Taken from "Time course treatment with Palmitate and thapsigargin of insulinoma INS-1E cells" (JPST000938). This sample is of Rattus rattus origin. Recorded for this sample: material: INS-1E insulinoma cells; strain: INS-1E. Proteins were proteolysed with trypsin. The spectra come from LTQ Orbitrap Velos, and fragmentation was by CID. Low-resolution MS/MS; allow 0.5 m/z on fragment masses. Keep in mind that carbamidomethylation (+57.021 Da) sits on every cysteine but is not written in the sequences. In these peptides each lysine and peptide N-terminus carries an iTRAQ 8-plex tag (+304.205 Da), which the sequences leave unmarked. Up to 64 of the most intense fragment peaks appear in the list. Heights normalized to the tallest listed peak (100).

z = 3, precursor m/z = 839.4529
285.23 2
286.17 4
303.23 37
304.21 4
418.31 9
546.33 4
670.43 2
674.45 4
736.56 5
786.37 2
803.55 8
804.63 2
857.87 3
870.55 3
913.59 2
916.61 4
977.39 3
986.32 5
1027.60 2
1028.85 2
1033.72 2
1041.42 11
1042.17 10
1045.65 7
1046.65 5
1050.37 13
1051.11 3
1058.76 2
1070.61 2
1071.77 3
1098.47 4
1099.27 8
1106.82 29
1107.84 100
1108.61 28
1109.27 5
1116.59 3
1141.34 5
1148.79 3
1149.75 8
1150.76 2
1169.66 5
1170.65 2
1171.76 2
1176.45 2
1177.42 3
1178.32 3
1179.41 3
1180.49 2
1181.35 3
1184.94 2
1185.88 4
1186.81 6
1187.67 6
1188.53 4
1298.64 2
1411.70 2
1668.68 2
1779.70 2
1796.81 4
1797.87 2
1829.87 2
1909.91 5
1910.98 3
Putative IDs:
#1 LQQELEAANQSLAELRDQR, 90%
Mods: only the fixed ones; Molecular formula: C98[13C]7H178N33[15N]O37; Protein match: GRIP1-associated protein 1 (Gripap1, Q9JHZ4); Position in protein: 277-295; Residues whose order the peaks leave open: L1-Q2, A8-D17
Peak identities: 285.23: y2-H2O, 286.17: y2-NH3, 303.23: y2, 418.31: b1 or y3, 546.33: b2, 674.45: b3, 736.56: y13 2+, 803.55: b4, 804.63: b4 13C, 870.55: y7-NH3, 916.61: b5, 986.32: y17 2+, 1045.65: b6, 1046.65: b6 13C, 1050.37: b16 2+ or y18 2+, 1070.61: y9-NH3, 1107.84: b17 2+, 1116.59: b7, 1169.66: b8-H2O, 1171.76: b18 2+, 1411.70: b10-H2O